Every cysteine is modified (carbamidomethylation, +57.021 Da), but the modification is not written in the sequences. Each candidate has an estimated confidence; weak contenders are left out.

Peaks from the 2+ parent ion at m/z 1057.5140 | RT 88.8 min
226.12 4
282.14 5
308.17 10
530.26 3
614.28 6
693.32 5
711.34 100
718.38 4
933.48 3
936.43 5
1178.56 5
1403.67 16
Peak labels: 1403.67: y12; 614.28: b6; 711.34: b7 +P
Likeliest peptide: SSVWGPPDACRGDLRDVAR (60%)

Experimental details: Species: Homo sapiens. Recorded for this sample: strain: U2OS; material: cells. enzyme=trypsin. Spectra from Q Exactive.